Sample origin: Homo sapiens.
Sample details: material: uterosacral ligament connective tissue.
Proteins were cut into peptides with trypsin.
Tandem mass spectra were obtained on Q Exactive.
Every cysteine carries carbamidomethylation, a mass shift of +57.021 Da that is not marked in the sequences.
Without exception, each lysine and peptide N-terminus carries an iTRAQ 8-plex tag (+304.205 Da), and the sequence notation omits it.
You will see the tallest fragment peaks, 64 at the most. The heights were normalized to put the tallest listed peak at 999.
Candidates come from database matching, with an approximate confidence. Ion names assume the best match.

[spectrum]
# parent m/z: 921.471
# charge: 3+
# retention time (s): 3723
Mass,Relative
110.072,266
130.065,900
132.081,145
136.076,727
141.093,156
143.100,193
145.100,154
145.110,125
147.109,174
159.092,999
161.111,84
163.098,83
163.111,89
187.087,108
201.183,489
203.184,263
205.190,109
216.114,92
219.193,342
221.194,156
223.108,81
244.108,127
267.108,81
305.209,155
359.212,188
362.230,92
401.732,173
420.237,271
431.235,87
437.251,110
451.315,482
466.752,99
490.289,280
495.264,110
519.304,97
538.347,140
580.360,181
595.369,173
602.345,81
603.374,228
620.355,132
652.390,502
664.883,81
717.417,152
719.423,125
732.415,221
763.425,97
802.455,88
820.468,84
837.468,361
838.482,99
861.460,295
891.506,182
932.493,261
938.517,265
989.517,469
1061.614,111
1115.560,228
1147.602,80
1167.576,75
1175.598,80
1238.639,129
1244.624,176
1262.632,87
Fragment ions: {"y(1) +K": 451.315, "y(2) +S": 538.347, "y(3) +G": 595.369, "y(4) +G": 652.390, "y(6) +GQ": 837.468, "y(7) +T": 938.517, "y(10) +GGW": 1238.639, "b(1) +G": 362.230, "b(2) +Q": 490.289, "b(3) +I": 603.374, "b(4) +E": 732.415, "b(5) +E": 861.460, "b(6) +A": 932.493, "b(7) +G": 989.517, "b(8) +W": 1175.598, "b(9) +S": 1262.632, "y(5)-NH3": 763.425, "b(9)-H2O": 1244.624, "a(8)": 1147.602, "internal GW": 244.108, "immonium Y": 136.076, "immonium W": 159.092, "intact tag": 305.209}
Best candidate: GQIEEAGWSYVGGWTGQGGSK
Certainty: 0.99
Modified residues: only the fixed ones; Bond coverage: 16 of 20; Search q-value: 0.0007; Protein match: ATP-dependent 6-phosphofructokinase, muscle type (PFKM, P08237); Organism: Homo sapiens; Neutral mass: 2761.391 Da